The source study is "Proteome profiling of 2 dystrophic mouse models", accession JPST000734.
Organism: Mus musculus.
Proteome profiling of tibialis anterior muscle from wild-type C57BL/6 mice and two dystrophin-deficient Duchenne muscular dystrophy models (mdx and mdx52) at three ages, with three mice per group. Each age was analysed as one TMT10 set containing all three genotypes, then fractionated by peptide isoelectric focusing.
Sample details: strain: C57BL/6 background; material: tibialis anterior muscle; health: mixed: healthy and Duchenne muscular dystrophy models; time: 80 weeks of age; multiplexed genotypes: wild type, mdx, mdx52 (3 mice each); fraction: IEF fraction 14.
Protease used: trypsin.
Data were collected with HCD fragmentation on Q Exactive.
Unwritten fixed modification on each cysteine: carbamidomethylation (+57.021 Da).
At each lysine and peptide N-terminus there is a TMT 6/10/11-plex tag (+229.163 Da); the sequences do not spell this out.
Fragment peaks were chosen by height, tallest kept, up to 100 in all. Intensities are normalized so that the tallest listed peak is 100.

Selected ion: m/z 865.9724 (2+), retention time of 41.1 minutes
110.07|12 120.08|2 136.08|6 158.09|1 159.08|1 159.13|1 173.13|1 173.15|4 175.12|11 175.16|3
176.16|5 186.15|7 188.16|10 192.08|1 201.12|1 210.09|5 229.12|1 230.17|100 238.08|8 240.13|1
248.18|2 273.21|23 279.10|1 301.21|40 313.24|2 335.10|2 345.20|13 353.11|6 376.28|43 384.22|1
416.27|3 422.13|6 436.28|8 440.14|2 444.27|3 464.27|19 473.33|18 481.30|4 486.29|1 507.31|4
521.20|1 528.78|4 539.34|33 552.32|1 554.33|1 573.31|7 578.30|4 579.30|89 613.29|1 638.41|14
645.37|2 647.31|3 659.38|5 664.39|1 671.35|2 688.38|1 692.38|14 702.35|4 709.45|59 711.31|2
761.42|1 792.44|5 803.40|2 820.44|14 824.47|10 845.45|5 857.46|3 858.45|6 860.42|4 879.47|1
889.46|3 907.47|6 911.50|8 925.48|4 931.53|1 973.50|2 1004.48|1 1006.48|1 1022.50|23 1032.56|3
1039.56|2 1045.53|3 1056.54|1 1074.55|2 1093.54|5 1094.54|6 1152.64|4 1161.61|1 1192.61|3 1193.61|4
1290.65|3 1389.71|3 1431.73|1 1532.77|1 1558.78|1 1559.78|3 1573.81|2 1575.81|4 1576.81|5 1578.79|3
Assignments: 136.08 Y immonium, 201.12 internal-DL-CO, 229.12 internal-DL, 230.17 tag ion, 273.21 a1, 279.10 internal-YD, 301.21 b1, 376.28 y1, 436.28 a2, 464.27 b2, 539.34 y2, 579.30 b3, 638.41 y3, 664.39 a4, 692.38 b4, 709.45 y4, 792.44 a5, 820.44 b5, 824.47 y5, 857.46 p-NH3^2, 879.47 a6, 889.46 b6-H2O, 907.47 b6, 911.50 y6, 1022.50 b7, 1039.56 y7, 1093.54 b8, 1094.54 b8 isotope, 1152.64 y8, 1192.61 b9, 1193.61 b9 isotope
Possible peptides:
1. AYDLQSDAVYK: firm, 99%
Elemental formula: C73[13C]8H125N15[15N]2O24
Calculated mass: 1729.9292 Da
Precursor error: +0.6 ppm
Share of listed intensity explained: 69%
Cleavages seen: 10 of 10
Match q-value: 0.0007
Protein: Nebulin (Neb, A0A571BF58)
Protein positions: 3856-3866
Species: Mus musculus
Precursor neutral mass: 1729.930 Da